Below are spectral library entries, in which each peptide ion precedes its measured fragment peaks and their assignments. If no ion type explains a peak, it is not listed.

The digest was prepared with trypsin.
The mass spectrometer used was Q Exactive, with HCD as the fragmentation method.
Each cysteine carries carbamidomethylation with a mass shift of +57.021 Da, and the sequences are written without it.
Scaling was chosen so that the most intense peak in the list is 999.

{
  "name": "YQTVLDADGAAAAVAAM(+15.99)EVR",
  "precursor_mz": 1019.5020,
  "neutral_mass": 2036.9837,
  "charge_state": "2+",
  "data": {"136.076": [769, "immonium Y"], "175.120": [197, "y(1)+"], "201.124": [169, "int(TV)"], "292.130": [999, "b(2)+"], "375.168": [714, "b(3)-H2O+"], "393.180": [623, "b(3)+"], "474.238": [678, "b(4)-H2O+"], "621.300": [170, "y(5)+"], "692.340": [561, "y(6)+"], "791.408": [375, "b(7)+"], "862.451": [404, "y(8)+"], "933.483": [649, "y(9)+"], "940.520": [154, "y(10)-CH4SO+"], "1004.522": [756, "y(10)+"], "1068.578": [192, "y(12)-CH4SO+"], "1132.594": [788, "y(12)+"], "1247.604": [778, "b(13)+"], "1318.638": [628, "y(14)+"], "1433.673": [996, "y(15)+"], "1546.762": [845, "y(16)+"]}
}
Probability correct: 0.99

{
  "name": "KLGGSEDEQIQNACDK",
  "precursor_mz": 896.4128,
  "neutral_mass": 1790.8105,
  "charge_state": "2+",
  "data": {"129.102": [916, "y(1)-H2O+"], "147.113": [213, "y(1)+"], "422.171": [421, "y(3)+"], "493.212": [218, "y(4)+"], "607.252": [447, "y(5)+"], "687.333": [212, "b(7)+"], "735.314": [655, "y(6)+"], "848.390": [260, "y(7)+"], "887.905": [999, "precursor-NH3++"], "944.422": [173, "b(9)+"], "1057.527": [484, "b(10)+"], "1105.484": [188, "y(9)+"], "1220.545": [209, "y(10)+"], "1550.647": [559, "y(14)+"], "1663.715": [194, "y(15)+"]}
}
Probability correct: 0.99

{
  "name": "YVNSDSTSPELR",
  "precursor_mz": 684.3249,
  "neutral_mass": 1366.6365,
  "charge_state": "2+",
  "data": {"102.055": [81, "immonium E"], "136.076": [742, "immonium Y"], "175.119": [185, "y(1)+"], "202.082": [140, "int(NS)"], "235.145": [999, "a(2)+"], "263.140": [348, "b(2)+"], "288.204": [55, "y(2)+"], "377.186": [51, "b(3)+"], "514.299": [214, "y(4)+"], "601.328": [174, "y(5)+"], "702.373": [206, "y(6)+"], "789.412": [299, "y(7)+"], "904.440": [301, "y(8)+"], "991.475": [317, "y(9)+"], "1088.481": [129, "y(10)-NH3+"], "1105.511": [806, "y(10)+"]}
}
Probability correct: 0.99

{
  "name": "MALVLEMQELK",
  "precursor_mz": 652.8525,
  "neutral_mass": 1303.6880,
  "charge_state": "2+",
  "data": {"104.053": [289, "immonium M"], "129.103": [144, "y(1)-H2O+"], "147.113": [164, "y(1)+"], "175.090": [443, "a(2)+"], "203.085": [923, "b(2)+"], "260.107": [150, "int(MQ)"], "316.170": [825, "b(3)+"], "389.150": [132, "int(EMQ)"], "415.240": [132, "b(4)+"], "648.340": [269, "y(5)+"], "777.383": [387, "y(6)+"], "890.466": [999, "y(7)+"], "989.535": [465, "y(8)+"], "1102.626": [172, "y(9)+"], "1173.652": [136, "y(10)+"]}
}
Probability correct: 0.99